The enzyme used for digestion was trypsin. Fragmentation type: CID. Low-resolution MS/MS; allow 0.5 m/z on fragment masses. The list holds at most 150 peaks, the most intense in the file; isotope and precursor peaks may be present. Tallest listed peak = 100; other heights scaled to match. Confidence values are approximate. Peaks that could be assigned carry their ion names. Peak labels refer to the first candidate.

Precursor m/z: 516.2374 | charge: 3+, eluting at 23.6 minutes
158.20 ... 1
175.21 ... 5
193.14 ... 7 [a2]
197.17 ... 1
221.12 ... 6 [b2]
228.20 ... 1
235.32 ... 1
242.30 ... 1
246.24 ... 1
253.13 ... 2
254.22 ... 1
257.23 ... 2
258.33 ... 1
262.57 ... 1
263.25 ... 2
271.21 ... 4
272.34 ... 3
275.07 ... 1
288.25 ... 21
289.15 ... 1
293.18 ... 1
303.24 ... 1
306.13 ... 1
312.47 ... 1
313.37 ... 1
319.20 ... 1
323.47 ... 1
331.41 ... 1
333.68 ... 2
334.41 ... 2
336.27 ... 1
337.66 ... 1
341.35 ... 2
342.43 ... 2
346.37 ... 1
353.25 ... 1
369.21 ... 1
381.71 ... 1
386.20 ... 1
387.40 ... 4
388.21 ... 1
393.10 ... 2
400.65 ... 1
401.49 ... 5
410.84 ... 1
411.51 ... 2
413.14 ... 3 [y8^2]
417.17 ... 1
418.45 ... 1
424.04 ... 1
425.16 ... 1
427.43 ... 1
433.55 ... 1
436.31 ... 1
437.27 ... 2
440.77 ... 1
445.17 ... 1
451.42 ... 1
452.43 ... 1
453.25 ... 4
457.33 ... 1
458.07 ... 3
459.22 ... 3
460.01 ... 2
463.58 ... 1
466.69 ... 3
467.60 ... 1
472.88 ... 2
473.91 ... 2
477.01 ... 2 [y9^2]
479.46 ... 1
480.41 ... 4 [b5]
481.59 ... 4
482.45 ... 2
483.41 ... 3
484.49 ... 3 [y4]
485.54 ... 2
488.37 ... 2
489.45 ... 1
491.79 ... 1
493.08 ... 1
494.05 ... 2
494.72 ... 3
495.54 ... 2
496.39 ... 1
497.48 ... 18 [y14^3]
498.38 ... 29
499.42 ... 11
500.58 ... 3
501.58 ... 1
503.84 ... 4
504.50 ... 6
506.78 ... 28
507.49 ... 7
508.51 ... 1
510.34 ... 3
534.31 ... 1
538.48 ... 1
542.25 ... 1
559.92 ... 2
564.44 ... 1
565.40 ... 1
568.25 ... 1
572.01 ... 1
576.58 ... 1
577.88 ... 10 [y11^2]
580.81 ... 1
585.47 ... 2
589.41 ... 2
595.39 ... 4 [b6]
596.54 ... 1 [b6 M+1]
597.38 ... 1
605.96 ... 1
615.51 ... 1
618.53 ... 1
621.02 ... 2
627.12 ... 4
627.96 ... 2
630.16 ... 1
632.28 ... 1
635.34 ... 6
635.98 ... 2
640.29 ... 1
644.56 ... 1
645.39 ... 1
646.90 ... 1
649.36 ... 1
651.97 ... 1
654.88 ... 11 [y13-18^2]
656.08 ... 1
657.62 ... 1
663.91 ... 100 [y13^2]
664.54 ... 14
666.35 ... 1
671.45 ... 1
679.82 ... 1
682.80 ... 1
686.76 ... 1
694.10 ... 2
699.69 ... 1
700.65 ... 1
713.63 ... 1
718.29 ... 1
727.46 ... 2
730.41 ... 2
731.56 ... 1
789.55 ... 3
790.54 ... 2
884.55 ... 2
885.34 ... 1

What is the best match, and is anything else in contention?
  GYGDSDKPSGVSSYK, probability 0.98

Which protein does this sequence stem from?
AB hydrolase-1 domain-containing protein (A0A8W8I399), residues 115 to 129 (shared; other genes: 1).

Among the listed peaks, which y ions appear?
y4, y8, y9, y11, y13 and y14.